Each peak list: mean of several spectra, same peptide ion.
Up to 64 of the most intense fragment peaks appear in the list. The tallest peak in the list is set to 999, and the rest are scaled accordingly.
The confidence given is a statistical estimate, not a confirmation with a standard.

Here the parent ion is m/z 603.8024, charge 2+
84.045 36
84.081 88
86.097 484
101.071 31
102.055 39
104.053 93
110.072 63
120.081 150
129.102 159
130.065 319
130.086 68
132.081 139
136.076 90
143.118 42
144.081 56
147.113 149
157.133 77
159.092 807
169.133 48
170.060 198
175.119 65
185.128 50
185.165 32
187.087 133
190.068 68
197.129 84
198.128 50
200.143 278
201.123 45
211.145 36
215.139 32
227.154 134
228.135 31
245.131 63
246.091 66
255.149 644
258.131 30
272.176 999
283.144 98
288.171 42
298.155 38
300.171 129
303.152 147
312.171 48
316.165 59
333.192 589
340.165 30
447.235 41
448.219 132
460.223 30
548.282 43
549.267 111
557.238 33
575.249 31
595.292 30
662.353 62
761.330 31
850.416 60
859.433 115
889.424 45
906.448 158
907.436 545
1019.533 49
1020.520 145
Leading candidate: WLGGMLTN(+0.98)WK
Confidence in the match: secure
Also possible: n/a
Modified residues: deamidation on N8; Monoisotopic mass: 1205.5903 Da; Intensity explained: 57%; Bond coverage: 8 of 9; Protein match: Small ribosomal subunit protein uS2 (rpsB, P0A7V0); Residues the ladder does not order: G4-M5
Ions assigned: 84.081 -> imm. K-NH3; 86.097 -> imm. L/I; 104.053 -> imm. M; 129.102 -> y1-H2O; 130.086 -> y1-NH3; 147.113 -> y1; 159.092 -> imm. W; 197.129 -> LT-H2O internal; 215.139 -> LT internal; 228.135 -> LGG internal; 245.131 -> ML internal; 246.091 -> GGM internal; 272.176 -> a2; 300.171 -> b2; 316.165 -> y2-NH3; 333.192 -> y2; 448.219 -> y3; 549.267 -> y4; 595.292 -> p-NH3²⁺; 662.353 -> y5; 850.416 -> y7; 889.424 -> y8-H2O; 907.436 -> y8; 1020.520 -> y9

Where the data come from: Sample: Escherichia coli. Frag. method: HCD.